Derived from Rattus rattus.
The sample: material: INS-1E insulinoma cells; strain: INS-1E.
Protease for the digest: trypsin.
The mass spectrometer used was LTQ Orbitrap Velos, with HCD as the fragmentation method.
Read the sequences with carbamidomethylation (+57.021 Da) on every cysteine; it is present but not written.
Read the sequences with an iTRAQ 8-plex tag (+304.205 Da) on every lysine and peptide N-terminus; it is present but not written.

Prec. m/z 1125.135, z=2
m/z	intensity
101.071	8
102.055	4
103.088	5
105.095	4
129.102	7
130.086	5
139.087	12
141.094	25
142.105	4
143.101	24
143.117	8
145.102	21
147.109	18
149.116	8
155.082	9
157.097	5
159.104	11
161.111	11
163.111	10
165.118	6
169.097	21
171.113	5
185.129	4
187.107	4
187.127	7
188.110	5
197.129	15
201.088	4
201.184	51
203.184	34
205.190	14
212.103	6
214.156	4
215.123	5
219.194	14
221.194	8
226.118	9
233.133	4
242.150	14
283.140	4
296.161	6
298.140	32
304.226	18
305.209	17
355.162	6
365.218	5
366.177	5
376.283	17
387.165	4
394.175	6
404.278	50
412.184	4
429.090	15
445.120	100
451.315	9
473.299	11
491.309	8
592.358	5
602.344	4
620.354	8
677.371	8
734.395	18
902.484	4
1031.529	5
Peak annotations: 404.28 = b1; 734.40 = b5; 376.28 = a1; 305.21 = tag ion; 473.30 = b2-H2O; 451.32 = y1; 491.31 = b2; 677.37 = b4; 101.07 = imm. Q; 620.35 = b3; 592.36 = a3; 1031.53 = b8; 902.48 = b7; 102.06 = imm. E; 602.34 = b3-H2O
Rank 1: VSEGGPAEIAGLQIGDK - 0.99
Elemental formula: C84[13C]14H165N25[15N]2O32 | Calculated monoisotopic mass: 2248.2524 Da | Cleavages seen: 8 of 16 | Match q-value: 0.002 | Neutral mass: 2248.255 Da | Order taken from the database: P6-A7, I9-D16